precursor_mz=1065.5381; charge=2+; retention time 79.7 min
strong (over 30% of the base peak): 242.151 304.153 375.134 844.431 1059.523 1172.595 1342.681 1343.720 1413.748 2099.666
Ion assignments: 844.431 -> y7, 1059.523 -> y9 +NT, 1172.595 -> y10 +L, 1413.748 -> y12 +AK(ac), 375.134 -> b3 +NME, 242.151 -> int. AK(ac)
Sequence: NMEAGTLAK(ac)LNTPGELC(cam)IR 90%
PTMs: acetylation on K9 and carbamidomethylation on C17
Chemical formula: C89H152N26O30S2
Calculated mass: 2129.0609 Da
Matched intensity: 61%
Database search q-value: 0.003
Source protein: Medium-chain acyl-CoA ligase ACSF2, mitochondrial (ACSF2, Q96CM8)
Position in protein: 446-464
Observed mass: 2129.062 Da
Termini: one end was not made by the enzyme

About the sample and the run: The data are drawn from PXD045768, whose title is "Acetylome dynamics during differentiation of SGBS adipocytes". Sample source (organism): Homo sapiens. The study follows how protein lysine acetylation changes as human SGBS preadipocytes differentiate into mature adipocytes. Cells were sampled at the start of differentiation (day 0), at an intermediate stage (day 6) and at the end (day 12), in triplicate. Acetylated peptides were enriched and measured by label-free proteomics alongside the complementary proteome. The sample: strain: SGBS; material: differentiating adipocytes (cells); treatment: adipogenic differentiation; extract: acetyl-lysine immunoaffinity enriched peptides. Digested with trypsin. The instrument was Q Exactive HF.